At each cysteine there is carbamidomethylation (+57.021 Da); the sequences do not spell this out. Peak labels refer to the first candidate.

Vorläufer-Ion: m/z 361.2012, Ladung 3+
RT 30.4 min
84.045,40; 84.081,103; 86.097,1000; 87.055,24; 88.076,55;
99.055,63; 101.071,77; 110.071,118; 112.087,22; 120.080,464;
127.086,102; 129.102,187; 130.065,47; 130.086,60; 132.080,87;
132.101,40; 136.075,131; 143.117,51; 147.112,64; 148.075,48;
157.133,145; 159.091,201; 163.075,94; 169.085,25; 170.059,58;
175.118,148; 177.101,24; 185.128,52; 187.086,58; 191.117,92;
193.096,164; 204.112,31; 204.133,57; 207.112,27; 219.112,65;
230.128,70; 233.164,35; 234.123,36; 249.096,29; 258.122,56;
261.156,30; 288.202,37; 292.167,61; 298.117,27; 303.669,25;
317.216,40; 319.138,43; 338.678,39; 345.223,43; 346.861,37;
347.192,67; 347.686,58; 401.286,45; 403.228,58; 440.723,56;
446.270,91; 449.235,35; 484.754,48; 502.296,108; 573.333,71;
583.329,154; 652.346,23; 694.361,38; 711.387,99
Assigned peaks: 84.045 (imm(Q-NH3)) | 86.097 (imm(L/I)) | 101.071 (imm(Q)) | 110.071 (imm(H)) | 112.087 (imm(R-NH3)) | 157.133 (a2) | 159.091 (imm(W)) | 175.118 (y1) | 185.128 (b2) | 230.128 (internal AW-CO) | 258.122 (internal AW) | 288.202 (y2) | 292.167 (y5^2) | 345.223 (y3) | 347.192 (y6-H2O^2) | 347.686 (y6-NH3^2) | 440.723 (y7-NH3^2) | 446.270 (y4) | 449.235 (y7^2) | 484.754 (y8^2) | 583.329 (y5) | 694.361 (y6-NH3) | 711.387 (y6)
Ranking:
  LAWQHTGLR 99%
Mods: none
Elemental formula: C49H76N16O12
Monoisotopic mass: 1080.5829 Da
Error: -1.0 ppm
Matched intensity: 49%
Observed mass: 1080.582 Da
Termini: one end was not made by the enzyme
Order taken from the database: none

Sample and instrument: Experimental condition: material: liver. Proteins were subjected to digestion with trypsin. Fragmentation = HCD.